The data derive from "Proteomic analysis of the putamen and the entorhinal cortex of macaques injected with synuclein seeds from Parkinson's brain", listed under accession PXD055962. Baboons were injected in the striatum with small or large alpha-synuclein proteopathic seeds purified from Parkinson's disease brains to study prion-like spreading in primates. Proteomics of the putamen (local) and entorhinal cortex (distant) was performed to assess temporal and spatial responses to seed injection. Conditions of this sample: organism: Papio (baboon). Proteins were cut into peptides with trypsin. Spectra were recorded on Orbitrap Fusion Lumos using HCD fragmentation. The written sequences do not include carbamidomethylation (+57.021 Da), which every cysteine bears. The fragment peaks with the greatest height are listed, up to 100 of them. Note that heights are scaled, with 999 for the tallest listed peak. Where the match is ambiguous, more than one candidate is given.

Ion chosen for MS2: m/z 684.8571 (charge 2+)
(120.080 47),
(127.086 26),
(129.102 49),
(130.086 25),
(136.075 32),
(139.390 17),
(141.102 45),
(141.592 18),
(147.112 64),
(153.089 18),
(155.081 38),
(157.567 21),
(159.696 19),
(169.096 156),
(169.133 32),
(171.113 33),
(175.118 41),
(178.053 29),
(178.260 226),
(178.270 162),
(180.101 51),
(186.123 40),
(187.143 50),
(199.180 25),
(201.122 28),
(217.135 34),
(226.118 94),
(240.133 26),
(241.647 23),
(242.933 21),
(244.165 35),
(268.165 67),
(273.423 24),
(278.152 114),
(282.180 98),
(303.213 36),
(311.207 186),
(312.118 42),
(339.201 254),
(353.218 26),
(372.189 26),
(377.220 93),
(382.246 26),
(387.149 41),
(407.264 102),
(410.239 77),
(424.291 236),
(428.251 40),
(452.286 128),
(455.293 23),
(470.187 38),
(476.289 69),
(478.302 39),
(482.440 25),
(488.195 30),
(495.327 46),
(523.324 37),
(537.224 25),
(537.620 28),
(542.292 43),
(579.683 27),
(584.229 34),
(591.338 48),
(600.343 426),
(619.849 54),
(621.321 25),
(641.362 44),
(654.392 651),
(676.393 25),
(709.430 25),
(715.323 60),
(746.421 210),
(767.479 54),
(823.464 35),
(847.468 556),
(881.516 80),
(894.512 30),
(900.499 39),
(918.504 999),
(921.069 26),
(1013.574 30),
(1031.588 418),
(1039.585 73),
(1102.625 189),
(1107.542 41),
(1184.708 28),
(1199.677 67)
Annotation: 175.118 y1 +R, 654.392 y6, 767.479 y7 +I, 881.516 y8 +N, 1039.585 y10 +GT, 387.149 b4, 488.195 b5 +T, 715.323 b7 +NI, 312.118 b3-H2O, 470.187 b5-H2O, 584.229 b6-H2O
Putative peptide: [+42.0106]-ASEGTNIPSPVVR (fairly confident, 90%)
Modified residues: acetylation on the N-terminus | Formula: C58H97N17O21 | Intensity explained: 15% | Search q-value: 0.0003 | Protein: Tripartite motif-containing protein 2 (TRIM2, A0A2I3N4T3)
Probably co-isolated: LGPALATGNVVVMK [z=2] - 147.112 y1, 171.113 b2, 268.165 b3, 278.152 y2, 339.201 b4, 377.220 y3, 452.286 b5, 476.289 y4, 523.324 b6, 746.421 y7, 847.468 y8, 918.504 y9, 1031.588 y10, 1102.625 y11, 1199.677 y12